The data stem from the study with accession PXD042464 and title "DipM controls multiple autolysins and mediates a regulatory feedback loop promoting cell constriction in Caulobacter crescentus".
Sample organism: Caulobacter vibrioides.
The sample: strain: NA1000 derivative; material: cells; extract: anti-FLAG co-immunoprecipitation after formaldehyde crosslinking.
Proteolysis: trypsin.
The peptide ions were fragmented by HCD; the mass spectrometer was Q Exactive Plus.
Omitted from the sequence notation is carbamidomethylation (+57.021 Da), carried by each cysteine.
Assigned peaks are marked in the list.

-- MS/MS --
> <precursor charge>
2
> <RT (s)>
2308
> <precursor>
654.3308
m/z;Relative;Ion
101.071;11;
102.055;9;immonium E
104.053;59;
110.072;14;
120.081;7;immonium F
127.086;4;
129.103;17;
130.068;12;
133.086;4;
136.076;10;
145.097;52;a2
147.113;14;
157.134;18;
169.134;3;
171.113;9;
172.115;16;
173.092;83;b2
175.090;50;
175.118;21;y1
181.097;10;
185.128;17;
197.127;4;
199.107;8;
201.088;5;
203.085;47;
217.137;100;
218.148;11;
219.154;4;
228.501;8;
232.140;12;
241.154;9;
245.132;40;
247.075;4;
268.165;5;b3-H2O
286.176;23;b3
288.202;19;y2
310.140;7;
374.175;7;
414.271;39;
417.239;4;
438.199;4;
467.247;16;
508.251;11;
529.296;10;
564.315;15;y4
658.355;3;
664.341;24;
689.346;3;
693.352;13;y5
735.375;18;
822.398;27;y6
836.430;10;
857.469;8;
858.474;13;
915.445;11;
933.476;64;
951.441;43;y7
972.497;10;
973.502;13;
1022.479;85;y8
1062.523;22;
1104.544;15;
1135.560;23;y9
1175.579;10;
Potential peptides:
1. TAIAEEEFELR (0.99)
PTMs: none; Elemental formula: C57H90N14O21; Calculated monoisotopic mass: 1306.6405 Da; Error: +5.0 ppm; Explained intensity: 34%; Source protein: Cyclic di-GMP effector protein PopA (popA, A0A0H3C8I4); Observed mass: 1306.647 Da
Likely co-fragmented peptide: MAMDSLQDPVAK/2 at m/z 653.31, with y1 147.113, b2 203.085, y2 218.148, y4 414.271, y5 529.296, y8 857.469, y9 972.497